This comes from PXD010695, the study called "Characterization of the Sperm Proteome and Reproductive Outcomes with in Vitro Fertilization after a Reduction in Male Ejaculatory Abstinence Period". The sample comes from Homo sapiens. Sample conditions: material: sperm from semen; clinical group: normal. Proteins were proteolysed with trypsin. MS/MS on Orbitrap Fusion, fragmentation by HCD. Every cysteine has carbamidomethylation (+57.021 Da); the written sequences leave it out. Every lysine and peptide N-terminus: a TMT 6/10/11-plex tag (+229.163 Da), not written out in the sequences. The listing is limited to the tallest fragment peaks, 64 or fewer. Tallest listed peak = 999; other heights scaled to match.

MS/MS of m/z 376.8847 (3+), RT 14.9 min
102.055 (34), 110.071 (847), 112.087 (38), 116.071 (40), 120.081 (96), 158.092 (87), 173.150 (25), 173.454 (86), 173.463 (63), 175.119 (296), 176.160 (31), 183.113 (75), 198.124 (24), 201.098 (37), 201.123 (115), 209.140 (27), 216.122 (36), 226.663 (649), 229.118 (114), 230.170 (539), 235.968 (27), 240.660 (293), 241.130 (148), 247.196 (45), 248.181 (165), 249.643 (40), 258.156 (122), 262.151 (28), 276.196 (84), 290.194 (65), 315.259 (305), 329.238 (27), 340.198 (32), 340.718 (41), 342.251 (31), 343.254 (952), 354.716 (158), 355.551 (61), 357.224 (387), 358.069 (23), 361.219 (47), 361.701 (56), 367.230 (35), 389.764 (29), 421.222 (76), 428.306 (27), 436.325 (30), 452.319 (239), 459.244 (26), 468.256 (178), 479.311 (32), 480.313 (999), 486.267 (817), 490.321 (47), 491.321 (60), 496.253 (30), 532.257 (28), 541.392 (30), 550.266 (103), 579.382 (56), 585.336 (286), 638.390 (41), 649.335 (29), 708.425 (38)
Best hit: LHVEVM[+15.9949]R 99%
Molecular formula: C46[13C]4H86N13[15N]O13S; Calculated monoisotopic mass: 1127.6324 Da; Matched intensity: 74%; Bond coverage: 5 of 6
Matched peaks:
102.055 imm. E
110.071 imm. H
112.087 imm. R-NH3
158.092 y1-NH3
175.119 y1
201.123 internal VE-CO
229.118 internal VE
230.170 whole tag
240.660 b2^2
258.156 y2-CH4SO
290.194 b3^2
315.259 a1
343.254 b1
354.716 b4^2
355.551 p-CH4SO^3
357.224 y3-CH4SO
421.222 y3
452.319 a2
480.313 b2
486.267 y4-CH4SO
532.257 y4-H2O
550.266 y4
579.382 b3
585.336 y5-CH4SO
649.335 y5
708.425 b4